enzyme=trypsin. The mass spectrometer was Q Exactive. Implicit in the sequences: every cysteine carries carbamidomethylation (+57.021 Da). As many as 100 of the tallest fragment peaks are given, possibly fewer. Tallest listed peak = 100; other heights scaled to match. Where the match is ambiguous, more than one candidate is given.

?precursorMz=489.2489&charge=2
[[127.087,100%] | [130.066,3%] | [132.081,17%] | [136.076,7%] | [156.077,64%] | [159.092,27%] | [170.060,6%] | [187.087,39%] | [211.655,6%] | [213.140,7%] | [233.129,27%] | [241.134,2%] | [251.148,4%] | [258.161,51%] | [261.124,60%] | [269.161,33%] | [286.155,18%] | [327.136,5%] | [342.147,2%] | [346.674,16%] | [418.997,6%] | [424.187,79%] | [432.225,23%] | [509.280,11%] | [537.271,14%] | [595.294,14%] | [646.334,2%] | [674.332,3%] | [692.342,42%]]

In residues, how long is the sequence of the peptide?
A total of 7 residues.

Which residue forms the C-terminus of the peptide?
Histidine, H.

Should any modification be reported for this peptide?
No modification to report.

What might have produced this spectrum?
VWPYYLH (confidence 0.98)

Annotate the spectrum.
136.08 Y immonium; 156.08 y1; 159.09 W immonium; 233.13 int(PY-CO); 251.15 y2-H2O; 258.16 a2; 261.12 int(PY); 269.16 y2; 286.16 b2; 327.14 int(YY); 346.67 y5++; 424.19 int(PYY); 432.23 y3; 537.27 int(PYYL); 595.29 y4; 692.34 y5

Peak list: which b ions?
b2.

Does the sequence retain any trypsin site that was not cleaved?
There are none.

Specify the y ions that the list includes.
y1, y2, y3, y4 and y5.